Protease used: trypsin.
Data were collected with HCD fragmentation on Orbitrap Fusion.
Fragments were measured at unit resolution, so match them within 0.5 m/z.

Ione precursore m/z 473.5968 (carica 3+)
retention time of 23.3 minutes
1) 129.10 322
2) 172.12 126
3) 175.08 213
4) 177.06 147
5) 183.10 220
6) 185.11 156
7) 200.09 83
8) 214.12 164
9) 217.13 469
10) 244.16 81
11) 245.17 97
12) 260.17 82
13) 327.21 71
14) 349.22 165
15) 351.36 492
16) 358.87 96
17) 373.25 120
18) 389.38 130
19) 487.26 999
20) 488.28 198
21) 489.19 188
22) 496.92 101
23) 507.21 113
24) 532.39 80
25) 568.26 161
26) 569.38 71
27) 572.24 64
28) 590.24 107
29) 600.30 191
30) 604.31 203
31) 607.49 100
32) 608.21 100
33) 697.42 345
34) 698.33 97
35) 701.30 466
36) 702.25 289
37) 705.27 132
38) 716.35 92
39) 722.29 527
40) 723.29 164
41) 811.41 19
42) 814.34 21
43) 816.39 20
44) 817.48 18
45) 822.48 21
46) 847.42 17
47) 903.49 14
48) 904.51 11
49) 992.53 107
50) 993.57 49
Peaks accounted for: 175.08 -> y1 | 373.25 -> y3 | 487.26 -> y4 | 244.16 -> y4++ | 600.30 -> y5 | 697.42 -> y6 | 349.22 -> y6++ | 811.41 -> y7 | 200.09 -> b2 | 507.21 -> b5 | 608.21 -> b6 | 722.29 -> b7 | 183.10 -> b2-NH3 | 590.24 -> b6-H2O | 705.27 -> b7-NH3 | 172.12 -> a2 | 488.28 -> y4 iso1 | 698.33 -> y6 iso1 | 723.29 -> b7 iso1
Assignment: KAYGSTNPINVVR
Chance of being right: 99%
Elemental formula: C62H103N19O19
Calculated monoisotopic mass: 1417.7678 Da
Precursor error: +0.6 ppm
Share of listed intensity explained: 48%
Bond coverage: 8 of 12
Termini: one end was not made by the enzyme